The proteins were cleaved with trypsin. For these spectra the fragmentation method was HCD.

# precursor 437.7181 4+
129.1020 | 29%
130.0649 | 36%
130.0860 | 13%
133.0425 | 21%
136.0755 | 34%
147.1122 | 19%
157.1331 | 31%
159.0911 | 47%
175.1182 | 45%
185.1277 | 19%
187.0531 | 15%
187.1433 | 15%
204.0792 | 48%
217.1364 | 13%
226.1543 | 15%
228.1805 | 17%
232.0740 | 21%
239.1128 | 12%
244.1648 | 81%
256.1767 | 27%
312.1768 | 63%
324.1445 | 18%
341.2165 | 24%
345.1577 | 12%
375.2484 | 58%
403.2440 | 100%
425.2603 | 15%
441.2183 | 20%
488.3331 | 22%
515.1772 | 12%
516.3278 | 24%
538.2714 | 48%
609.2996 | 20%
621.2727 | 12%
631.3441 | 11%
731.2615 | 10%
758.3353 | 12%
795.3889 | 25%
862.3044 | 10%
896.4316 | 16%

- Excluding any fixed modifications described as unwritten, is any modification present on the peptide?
  Yes, record carbamidomethylation on C1.

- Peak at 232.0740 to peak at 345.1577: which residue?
  A difference of 113.0837 is observed; it matches leucine or isoleucine (L/I), residue mass 113.0841.

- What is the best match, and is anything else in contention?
  C[+57.0215]ALALWHTWAPEHR
Match confidence: 0.99

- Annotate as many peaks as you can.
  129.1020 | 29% [n/a]
130.0649 | 36% [n/a]
130.0860 | 13% [n/a]
133.0425 | 21% [a1+]
136.0755 | 34% [n/a]
147.1122 | 19% [n/a]
157.1331 | 31% [n/a]
159.0911 | 47% [immonium W]
175.1182 | 45% [y1+]
185.1277 | 19% [n/a]
187.0531 | 15% [n/a]
187.1433 | 15% [n/a]
204.0792 | 48% [a2+]
217.1364 | 13% [n/a]
226.1543 | 15% [n/a]
228.1805 | 17% [n/a]
232.0740 | 21% [b2+]
239.1128 | 12% [n/a]
244.1648 | 81% [n/a]
256.1767 | 27% [n/a]
312.1768 | 63% [y2+]
324.1445 | 18% [n/a]
341.2165 | 24% [n/a]
345.1577 | 12% [b3+]
375.2484 | 58% [n/a]
403.2440 | 100% [n/a]
425.2603 | 15% [n/a]
441.2183 | 20% [y3+]
488.3331 | 22% [n/a]
515.1772 | 12% [n/a]
516.3278 | 24% [n/a]
538.2714 | 48% [y4+]
609.2996 | 20% [n/a]
621.2727 | 12% [n/a]
631.3441 | 11% [n/a]
731.2615 | 10% [n/a]
758.3353 | 12% [n/a]
795.3889 | 25% [y6+]
862.3044 | 10% [n/a]
896.4316 | 16% [y7+]

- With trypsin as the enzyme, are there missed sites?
  No site was missed.

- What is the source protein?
  Prolyl 3-hydroxylase 3 (P3H3, Q8IVL6), residues 667 to 680.

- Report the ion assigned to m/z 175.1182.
  The peak at m/z 175.1182 is assigned to y1+, which represents the last residue (R), charge 1+.